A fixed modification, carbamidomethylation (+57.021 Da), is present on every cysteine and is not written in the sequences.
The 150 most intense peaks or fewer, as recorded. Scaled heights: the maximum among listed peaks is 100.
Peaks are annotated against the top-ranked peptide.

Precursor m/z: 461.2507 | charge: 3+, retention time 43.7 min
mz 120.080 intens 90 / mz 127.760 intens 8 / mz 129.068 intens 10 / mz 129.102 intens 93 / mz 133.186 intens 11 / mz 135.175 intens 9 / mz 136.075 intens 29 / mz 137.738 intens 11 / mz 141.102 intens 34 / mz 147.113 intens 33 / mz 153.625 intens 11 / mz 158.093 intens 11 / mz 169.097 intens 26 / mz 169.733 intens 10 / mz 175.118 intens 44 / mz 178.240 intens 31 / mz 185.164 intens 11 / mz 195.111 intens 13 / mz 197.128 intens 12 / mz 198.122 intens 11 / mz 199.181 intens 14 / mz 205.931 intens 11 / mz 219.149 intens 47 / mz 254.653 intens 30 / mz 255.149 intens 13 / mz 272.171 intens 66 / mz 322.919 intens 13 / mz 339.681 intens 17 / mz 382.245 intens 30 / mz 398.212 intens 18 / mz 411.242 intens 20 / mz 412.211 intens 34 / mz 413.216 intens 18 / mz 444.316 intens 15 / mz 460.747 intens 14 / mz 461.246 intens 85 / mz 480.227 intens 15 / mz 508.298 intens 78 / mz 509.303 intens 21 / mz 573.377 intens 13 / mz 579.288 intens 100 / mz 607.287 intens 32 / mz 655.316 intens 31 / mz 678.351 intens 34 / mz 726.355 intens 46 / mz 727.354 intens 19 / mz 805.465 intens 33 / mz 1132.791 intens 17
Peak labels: 175.118 = y1 +R, 411.242 = y3 +HV, 508.298 = y4 +P, 254.653 = y4^2, 805.465 = y7 +PSL, 158.093 = y1-NH3, 141.102 = b3-H2O^2, 382.245 = b4-H3PO4, 461.246 = prec^3, 509.303 = y4 iso1
Top hit: KLGT[Phospho]PPSLPHVR, 90%
Theoretical neutral mass: 1380.7279 Da | Precursor mass error: +1.7 ppm | Neutral mass: 1380.730 Da | Stretches of unproven order: K1-P5, P6-L8, H10-V11

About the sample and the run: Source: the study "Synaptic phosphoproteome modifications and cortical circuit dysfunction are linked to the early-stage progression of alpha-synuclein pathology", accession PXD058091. Source species: Mus musculus. The sample: strain: C57; material: sensorimotor cortex homogenate; treatment: alpha-synuclein preformed fibrils; time: 3 months post-injection; extract: phosphopeptide enrichment (PolyMAC). Peptides were generated by digestion with trypsin. Fragmentation by HCD; spectra measured on Orbitrap Fusion Lumos.